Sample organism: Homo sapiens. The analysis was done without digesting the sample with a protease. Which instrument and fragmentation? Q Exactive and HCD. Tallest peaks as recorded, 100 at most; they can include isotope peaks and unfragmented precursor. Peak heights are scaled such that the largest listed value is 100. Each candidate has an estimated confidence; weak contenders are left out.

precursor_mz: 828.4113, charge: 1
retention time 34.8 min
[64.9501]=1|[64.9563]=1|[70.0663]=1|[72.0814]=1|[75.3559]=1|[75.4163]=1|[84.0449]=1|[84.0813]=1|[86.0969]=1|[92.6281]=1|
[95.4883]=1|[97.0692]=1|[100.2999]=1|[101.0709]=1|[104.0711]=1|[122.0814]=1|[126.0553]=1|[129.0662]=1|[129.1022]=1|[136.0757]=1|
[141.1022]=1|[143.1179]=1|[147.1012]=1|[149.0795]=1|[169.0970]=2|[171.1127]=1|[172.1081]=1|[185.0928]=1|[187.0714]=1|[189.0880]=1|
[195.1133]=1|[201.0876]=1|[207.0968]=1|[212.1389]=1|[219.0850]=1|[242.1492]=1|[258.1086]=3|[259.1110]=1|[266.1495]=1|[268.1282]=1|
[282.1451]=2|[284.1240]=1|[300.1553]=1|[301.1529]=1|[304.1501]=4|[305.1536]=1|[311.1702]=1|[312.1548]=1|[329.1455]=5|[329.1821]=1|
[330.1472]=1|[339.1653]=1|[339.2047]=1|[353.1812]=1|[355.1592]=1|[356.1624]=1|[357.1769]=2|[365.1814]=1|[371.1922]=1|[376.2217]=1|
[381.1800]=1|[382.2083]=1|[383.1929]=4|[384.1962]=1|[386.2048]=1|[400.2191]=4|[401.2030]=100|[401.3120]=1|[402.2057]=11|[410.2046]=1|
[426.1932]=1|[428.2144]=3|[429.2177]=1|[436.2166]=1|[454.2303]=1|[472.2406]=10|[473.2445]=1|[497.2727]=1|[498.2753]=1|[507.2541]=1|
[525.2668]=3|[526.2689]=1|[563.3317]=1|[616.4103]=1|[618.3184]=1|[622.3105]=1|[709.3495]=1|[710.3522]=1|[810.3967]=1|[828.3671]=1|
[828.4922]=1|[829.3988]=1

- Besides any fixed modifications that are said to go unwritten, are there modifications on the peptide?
  No, none.

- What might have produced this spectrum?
  GEAVAPPST
Probability: 99%

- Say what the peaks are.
  y2 = 207.0968; y3 = 304.1501; y4 = 401.2030; y5 = 472.2406; b2 = 187.0714; b3 = 258.1086; b4 = 357.1769; b5 = 428.2144; b6 = 525.2668; b8 = 709.3495; y2-H2O = 189.0880; y4-H2O = 383.1929; y5-H2O = 454.2303; b4-H2O = 339.1653; b5-H2O = 410.2046; b6-H2O = 507.2541; a4 = 329.1821; a5 = 400.2191; a6 = 497.2727; parent-H2O = 810.3967; internal-AP-CO = 141.1022; internal-AV-CO = 143.1179; internal-AP = 169.0970; internal-AV = 171.1127; internal-PS = 185.0928; internal-PP = 195.1133; internal-EA = 201.0876; internal-AVA = 242.1492; internal-APP = 266.1495; internal-PPS = 282.1451; internal-EAV = 300.1553; internal-AVAP = 339.2047; internal-APPS = 353.1812; internal-EAVA = 371.1922; Imm-P = 70.0663; Imm-V = 72.0814; Imm-E-H2O = 84.0449; b3 13C = 259.1110; y3 13C = 305.1536; y4-H2O 13C = 384.1962; y4 13C = 402.2057; b5 13C = 429.2177; y5 13C = 473.2445; a6 13C = 498.2753; b6 13C = 526.2689; b8 13C = 710.3522

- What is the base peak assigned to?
  You are looking at y4 at m/z 401.2030, which corresponds to the last 4 residues (PPST), charge 1+.

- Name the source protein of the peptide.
  E3 ubiquitin-protein ligase synoviolin (SYVN1, Q86TM6), residues 401 to 409.

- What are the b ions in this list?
  b2, b3, b4, b5, b6 and b8.

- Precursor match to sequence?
  theoretical_mz=828.4098; error=+1.8 ppm.